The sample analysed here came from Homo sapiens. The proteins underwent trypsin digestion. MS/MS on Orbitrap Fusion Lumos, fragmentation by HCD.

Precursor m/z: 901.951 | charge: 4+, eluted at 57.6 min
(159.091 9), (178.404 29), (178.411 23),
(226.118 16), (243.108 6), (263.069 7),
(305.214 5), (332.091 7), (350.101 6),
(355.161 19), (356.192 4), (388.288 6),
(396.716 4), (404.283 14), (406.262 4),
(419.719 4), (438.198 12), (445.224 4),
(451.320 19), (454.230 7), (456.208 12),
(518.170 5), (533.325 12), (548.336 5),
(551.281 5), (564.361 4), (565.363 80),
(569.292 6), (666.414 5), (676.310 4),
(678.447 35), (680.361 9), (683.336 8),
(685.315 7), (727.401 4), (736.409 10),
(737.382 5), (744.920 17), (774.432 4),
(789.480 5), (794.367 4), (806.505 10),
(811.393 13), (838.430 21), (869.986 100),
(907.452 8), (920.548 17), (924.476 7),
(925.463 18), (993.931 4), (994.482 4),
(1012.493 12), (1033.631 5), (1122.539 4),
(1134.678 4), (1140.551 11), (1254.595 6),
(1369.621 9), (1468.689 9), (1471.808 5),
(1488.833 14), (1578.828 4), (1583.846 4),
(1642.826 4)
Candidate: (tmtpro)-VEM(ox)GTSSQNDVDM(ox)SWIPQETLNQINK(tmtpro), 99%
Theoretical neutral mass: 3603.7682 Da; Taxon: Homo sapiens; Neutral mass: 3603.775 Da; Order taken from the database: D12-I16, P17-E19
Fragment assignments: 159.091 (W immonium), 226.118 (internal PQ), 243.108 (internal QN), 263.069 (internal DM(ox)), 305.214 (whole tag), 332.091 (internal DM(ox)S-H2O), 350.101 (internal DM(ox)S), 355.161 (internal PQE), 356.192 (internal LNQ), 404.283 (b1), 451.320 (y1), 456.208 (internal PQET), 533.325 (b2), 548.336 (y2-NH3), 565.363 (y2), 569.292 (internal PQETL), 678.447 (y3), 680.361 (b3), 683.336 (internal PQETLN), 736.409 (y10-NH3++), 737.382 (b4), 744.920 (y10++), 774.432 (b5-CH4SO), 789.480 (y4-NH3), 806.505 (y4), 838.430 (b5), 907.452 (b6-H2O), 920.548 (y5), 925.463 (b6), 994.482 (b7-H2O), 1012.493 (b7), 1033.631 (y6), 1122.539 (b8-H2O), 1134.678 (y7), 1140.551 (b8), 1254.595 (b9), 1369.621 (b10), 1468.689 (b11), 1471.808 (y10-NH3), 1488.833 (y10)